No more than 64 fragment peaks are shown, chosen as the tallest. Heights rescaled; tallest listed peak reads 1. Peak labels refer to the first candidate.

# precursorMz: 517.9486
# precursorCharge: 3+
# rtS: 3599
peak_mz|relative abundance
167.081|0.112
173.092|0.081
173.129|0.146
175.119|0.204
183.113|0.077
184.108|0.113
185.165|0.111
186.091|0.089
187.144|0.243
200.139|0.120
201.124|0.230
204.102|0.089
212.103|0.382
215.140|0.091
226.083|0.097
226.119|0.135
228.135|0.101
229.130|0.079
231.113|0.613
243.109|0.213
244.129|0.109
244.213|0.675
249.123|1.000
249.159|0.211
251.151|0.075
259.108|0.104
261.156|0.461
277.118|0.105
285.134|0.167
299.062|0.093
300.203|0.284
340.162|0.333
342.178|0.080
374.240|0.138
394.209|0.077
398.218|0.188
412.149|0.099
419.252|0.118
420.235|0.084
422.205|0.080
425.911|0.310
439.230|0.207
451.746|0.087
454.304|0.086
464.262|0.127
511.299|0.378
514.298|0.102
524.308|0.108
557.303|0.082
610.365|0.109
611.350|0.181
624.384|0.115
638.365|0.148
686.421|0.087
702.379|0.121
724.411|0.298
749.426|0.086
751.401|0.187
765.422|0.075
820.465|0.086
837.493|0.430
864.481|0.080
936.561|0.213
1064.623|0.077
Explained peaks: 261.16 = y2 +NK, 374.24 = y3 +I, 511.30 = y4 +H, 610.37 = y5 +V, 724.41 = y6 +N, 837.49 = y7 +L, 419.25 = y7^2, 936.56 = y8 +V, 1064.62 = y9 +Q, 638.37 = y11^2 +PN, 425.91 = y11^3, 277.12 = b2 +EF, 244.13 = y2-NH3, 820.47 = y7-NH3, 259.11 = b2-H2O, 249.12 = a2, 340.16 = PNQ internal, 342.18 = NQV internal, 439.23 = PNQV internal, 464.26 = LNVH internal
What it could be:
* EFPNQVLNVHINK (near certain)
Chemical formula: C70H110N20O20
Calculated monoisotopic mass: 1550.8205 Da
Mass error: +2.2 ppm
Cleavages seen: 9 of 12
Protein match: Polyadenylate-binding protein, putative (EHI_033250, C4M6Y2)
Protein's organism: Entamoeba histolytica
Neutral mass: 1550.824 Da
Residues the ladder does not order: E1-F2, P3-N4, N12-K13

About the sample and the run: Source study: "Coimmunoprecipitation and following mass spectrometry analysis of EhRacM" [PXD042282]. Species: Entamoeba histolytica HM-1:IMSS. Sample details: strain: HM-1:IMSS; material: trophozoites; genotype: HA-EhRacM overexpression; treatment: DSP crosslinking; medium: BIS medium; extract: anti-HA co-immunoprecipitation eluate. Peptides were produced with trypsin as the protease. Instrument for these spectra: Orbitrap Fusion Lumos.